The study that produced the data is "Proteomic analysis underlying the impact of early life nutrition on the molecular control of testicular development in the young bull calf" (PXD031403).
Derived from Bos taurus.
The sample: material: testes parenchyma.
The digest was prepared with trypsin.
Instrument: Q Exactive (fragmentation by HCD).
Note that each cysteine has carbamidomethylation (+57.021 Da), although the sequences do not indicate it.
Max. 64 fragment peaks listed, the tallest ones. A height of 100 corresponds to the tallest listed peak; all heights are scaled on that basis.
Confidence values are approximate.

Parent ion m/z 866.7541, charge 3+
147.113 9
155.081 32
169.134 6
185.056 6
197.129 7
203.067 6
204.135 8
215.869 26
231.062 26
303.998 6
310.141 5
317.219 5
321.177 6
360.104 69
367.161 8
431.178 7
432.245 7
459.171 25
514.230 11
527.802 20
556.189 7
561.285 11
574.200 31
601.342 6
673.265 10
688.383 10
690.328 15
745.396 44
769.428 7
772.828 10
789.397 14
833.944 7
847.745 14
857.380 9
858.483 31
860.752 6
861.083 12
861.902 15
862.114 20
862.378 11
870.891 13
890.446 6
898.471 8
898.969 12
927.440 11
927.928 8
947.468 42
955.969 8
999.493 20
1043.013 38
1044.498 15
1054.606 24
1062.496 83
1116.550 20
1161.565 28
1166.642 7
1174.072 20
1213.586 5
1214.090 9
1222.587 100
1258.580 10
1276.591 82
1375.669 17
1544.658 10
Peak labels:
601.34,y7
688.38,y8
745.40,y9
858.48,y10
1054.61,y12
527.80,y12++
769.43,y16++
833.94,y17++
898.47,y18++
955.97,y19++
999.49,y20++
1043.01,y21++
1116.55,y22++
1174.07,y23++
1222.59,y24++
847.75,y25+++
155.08,b2
367.16,b4
514.23,b5
1544.66,b14
772.83,b14++
870.89,b16++
927.44,b17++
947.47,y19-NH3++
1213.59,y24-H2O++
1214.09,y24-NH3++
862.38,b16-NH3++
860.75,precursor-H2O+++
861.08,precursor-NH3+++
169.13,PV-CO internal
185.06,SD-H2O internal
197.13,PV internal
203.07,SD internal
310.14,PPD internal
898.97,y18++ 13C
Proposed peptide: GPPDFSSDEEREPTPVLGSGAAVAGR
Probability correct: 99%
Modifications: none; Monoisotopic mass: 2597.2358 Da; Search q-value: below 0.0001; Protein match: Thymopoietin (TMPO, F1MCA8); Position in protein: 61-86; Organism: Bos taurus; Stretches of unproven order: R11-T14, P15-V16, G20-R26